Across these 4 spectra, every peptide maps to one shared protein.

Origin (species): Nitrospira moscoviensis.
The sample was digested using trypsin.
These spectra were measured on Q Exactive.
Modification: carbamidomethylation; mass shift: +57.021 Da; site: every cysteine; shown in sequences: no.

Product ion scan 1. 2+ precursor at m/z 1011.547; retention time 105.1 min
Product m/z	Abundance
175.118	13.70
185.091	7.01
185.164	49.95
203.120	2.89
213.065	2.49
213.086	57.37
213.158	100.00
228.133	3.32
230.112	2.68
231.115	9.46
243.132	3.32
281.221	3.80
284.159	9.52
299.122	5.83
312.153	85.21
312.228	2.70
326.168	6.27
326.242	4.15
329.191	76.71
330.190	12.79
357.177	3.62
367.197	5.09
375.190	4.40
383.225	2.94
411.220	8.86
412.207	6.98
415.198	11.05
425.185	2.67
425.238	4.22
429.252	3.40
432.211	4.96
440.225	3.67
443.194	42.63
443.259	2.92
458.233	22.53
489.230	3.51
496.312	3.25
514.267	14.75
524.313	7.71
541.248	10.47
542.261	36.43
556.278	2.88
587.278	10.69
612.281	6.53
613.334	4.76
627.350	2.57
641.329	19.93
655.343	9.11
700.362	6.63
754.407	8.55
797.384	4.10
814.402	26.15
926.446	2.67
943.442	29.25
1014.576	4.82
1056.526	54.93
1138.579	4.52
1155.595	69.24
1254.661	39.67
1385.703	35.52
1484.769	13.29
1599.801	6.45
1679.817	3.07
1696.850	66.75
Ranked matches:
1. VLIPDVMVVIENLEEPGR - 99%
Fragment ions:
175.118 → y1
185.091 → int PD-CO
185.164 → a2
203.120 → int VM-CO
213.086 → int PD
213.158 → b2
228.133 → int NL
231.115 → int VM
243.132 → int IE
312.153 → int PDV
312.228 → int VVI
326.168 → int IPD
326.242 → b3
329.191 → y3
357.177 → int IEN
425.238 → int IPDV
429.252 → int VMVV
440.225 → y4-H2O
443.194 → int PDVM
458.233 → y4
542.261 → int PDVMV
587.278 → y5
641.329 → int PDVMVV
700.362 → y6
814.402 → y7
943.442 → y8
1056.526 → y9
1138.579 → y10-NH3
1155.595 → y10
1254.661 → y11
1385.703 → y12
1484.769 → y13
1599.801 → y14
1679.817 → y15-NH3
1696.850 → y15

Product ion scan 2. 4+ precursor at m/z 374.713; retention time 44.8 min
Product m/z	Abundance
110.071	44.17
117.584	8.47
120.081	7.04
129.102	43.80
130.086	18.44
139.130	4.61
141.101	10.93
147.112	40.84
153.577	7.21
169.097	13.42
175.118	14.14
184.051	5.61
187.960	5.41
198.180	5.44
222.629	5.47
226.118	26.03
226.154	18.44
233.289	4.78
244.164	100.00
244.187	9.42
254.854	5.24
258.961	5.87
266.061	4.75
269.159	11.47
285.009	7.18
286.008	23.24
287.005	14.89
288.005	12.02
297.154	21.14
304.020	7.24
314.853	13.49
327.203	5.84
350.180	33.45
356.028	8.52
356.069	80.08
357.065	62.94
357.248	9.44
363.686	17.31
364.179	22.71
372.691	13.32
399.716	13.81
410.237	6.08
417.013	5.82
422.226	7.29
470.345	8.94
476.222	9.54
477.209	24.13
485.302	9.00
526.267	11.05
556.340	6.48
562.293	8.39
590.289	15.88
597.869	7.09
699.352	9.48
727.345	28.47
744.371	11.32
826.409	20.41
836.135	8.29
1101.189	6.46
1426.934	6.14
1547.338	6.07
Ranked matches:
1. QDLHIHVPAGAIPK - 99%
Fragment ions:
110.071 → imm. H
129.102 → y1-H2O
130.086 → y1-NH3
141.101 → int PA-CO
147.112 → y1
169.097 → int PA
226.118 → int PAG
226.154 → y2-H2O
244.164 → y2
297.154 → int PAGA
327.203 → y7²⁺
357.248 → y3
363.686 → b6-H2O²⁺
364.179 → b6-NH3²⁺
372.691 → b6²⁺
410.237 → int PAGAI
422.226 → b7²⁺
476.222 → b4-H2O
477.209 → b4-NH3
485.302 → y5
526.267 → b10-NH3²⁺
556.340 → y6
590.289 → b5-NH3
727.345 → b6-NH3
744.371 → b6
826.409 → b7-NH3

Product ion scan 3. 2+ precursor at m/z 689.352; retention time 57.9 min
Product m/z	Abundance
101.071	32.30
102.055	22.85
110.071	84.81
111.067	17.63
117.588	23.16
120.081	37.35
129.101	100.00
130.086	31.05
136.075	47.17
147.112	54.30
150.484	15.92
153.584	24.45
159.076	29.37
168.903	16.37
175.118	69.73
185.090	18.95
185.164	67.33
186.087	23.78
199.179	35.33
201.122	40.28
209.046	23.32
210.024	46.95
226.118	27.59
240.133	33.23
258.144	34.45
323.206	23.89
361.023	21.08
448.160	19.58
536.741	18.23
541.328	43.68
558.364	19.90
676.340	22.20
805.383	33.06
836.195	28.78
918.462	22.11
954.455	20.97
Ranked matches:
1. ASVTTLEAEAVMR - 99%
Fragment ions:
102.055 → imm. E
159.076 → b2
175.118 → y1
240.133 → b3-H2O
258.144 → b3
676.340 → y6
805.383 → y7
918.462 → y8

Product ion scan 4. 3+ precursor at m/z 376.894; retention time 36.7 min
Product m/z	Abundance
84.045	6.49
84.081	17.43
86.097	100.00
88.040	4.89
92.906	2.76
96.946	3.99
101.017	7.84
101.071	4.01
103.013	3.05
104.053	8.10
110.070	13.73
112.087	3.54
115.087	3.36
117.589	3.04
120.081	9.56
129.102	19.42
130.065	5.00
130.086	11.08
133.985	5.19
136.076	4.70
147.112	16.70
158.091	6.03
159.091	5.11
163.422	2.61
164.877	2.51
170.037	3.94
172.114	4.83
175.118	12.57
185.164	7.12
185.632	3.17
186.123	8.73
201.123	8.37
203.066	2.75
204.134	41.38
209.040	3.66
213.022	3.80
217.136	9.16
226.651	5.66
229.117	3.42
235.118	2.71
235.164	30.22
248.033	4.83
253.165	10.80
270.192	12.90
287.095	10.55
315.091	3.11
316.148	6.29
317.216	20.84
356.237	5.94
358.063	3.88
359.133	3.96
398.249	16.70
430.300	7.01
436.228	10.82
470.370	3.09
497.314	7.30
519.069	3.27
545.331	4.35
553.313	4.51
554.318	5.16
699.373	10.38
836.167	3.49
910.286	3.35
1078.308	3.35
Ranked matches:
1. LRQVSDILGK - 99%
Fragment ions:
84.045 → imm. Q-NH3
84.081 → imm. K-NH3
86.097 → imm. L/I
88.040 → imm. D
101.071 → imm. Q
112.087 → imm. R-NH3
129.102 → y1-H2O
130.086 → y1-NH3
147.112 → y1
186.123 → y2-H2O
201.123 → int DI-CO
203.066 → int SD
204.134 → y2
229.117 → int DI
253.165 → b2-NH3
270.192 → b2
316.148 → int SDI
317.216 → y3
398.249 → b3
430.300 → y4
497.314 → b4
545.331 → y5
699.373 → b6

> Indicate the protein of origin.
Lon protease (lon, A0A0K2GGH6).

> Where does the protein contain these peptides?
ASVTTLEAEAVMR (132-144), VLIPDVMVVIENLEEPGR (159-176), LRQVSDILGK (205-214), QDLHIHVPAGAIPK (674-687).

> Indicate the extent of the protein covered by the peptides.
7%, that is 55 of 835 residues.